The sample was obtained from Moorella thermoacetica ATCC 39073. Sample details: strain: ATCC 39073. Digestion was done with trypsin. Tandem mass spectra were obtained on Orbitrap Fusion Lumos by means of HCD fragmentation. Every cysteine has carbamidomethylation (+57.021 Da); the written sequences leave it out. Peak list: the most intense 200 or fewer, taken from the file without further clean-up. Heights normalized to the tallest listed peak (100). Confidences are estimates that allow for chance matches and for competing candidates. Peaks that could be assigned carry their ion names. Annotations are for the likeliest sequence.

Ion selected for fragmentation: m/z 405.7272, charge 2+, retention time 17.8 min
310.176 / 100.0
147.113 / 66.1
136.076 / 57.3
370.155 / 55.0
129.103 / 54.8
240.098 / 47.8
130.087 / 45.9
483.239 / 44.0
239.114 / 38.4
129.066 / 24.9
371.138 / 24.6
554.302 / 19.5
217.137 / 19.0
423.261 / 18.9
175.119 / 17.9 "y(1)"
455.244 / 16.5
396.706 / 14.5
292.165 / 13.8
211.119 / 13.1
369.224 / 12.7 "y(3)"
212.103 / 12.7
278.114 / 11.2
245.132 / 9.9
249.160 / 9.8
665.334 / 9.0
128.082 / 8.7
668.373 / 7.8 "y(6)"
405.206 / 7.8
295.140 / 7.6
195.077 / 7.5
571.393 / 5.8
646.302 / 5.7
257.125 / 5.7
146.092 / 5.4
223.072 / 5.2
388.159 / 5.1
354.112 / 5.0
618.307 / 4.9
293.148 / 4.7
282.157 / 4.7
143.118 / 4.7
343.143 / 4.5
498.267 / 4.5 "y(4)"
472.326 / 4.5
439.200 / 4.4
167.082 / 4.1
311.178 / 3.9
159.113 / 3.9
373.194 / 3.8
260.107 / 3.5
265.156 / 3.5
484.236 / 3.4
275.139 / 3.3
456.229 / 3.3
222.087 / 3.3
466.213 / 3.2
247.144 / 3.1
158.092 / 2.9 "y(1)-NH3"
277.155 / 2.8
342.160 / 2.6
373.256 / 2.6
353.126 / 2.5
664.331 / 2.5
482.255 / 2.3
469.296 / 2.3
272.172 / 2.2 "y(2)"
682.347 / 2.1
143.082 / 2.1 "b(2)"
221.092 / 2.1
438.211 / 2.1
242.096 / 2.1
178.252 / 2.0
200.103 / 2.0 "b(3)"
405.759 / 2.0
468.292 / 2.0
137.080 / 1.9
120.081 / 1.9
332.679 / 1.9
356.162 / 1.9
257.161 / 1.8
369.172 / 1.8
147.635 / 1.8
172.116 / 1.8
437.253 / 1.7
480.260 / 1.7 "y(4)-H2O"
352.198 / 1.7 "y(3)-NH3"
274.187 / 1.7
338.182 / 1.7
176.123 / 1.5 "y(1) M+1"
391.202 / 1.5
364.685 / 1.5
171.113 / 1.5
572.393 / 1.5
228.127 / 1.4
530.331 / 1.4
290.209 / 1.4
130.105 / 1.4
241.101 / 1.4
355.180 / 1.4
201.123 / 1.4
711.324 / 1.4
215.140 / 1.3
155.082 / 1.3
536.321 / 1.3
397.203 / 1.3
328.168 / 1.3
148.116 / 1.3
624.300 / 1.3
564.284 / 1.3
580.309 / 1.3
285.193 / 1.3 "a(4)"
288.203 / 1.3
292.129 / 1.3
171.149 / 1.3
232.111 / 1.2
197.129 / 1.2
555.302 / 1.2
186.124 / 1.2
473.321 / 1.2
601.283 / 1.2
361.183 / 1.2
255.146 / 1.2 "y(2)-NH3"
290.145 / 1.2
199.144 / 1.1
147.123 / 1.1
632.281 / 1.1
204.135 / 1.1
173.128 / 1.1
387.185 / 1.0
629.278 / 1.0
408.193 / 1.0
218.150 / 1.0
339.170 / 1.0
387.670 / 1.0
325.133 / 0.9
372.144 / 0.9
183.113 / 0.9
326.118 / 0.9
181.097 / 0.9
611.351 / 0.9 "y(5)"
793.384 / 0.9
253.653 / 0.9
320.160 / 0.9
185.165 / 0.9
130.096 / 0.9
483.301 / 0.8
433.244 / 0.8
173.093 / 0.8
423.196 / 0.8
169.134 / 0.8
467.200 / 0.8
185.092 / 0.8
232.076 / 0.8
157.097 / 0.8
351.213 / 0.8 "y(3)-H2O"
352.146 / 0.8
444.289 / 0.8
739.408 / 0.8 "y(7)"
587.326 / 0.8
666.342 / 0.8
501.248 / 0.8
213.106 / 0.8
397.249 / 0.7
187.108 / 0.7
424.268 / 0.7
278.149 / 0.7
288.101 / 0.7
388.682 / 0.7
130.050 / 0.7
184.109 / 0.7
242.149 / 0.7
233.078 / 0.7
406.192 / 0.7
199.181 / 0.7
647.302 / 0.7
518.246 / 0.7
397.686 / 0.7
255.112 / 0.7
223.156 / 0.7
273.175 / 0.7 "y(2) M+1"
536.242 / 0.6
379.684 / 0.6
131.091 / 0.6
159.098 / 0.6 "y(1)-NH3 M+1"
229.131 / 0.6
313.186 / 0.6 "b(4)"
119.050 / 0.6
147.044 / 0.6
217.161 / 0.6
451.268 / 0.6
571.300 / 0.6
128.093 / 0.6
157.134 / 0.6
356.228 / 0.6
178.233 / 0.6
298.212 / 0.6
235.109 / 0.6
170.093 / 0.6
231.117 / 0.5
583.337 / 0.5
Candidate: AAGIEPPR, 0.70
Measured neutral mass: 809.440 Da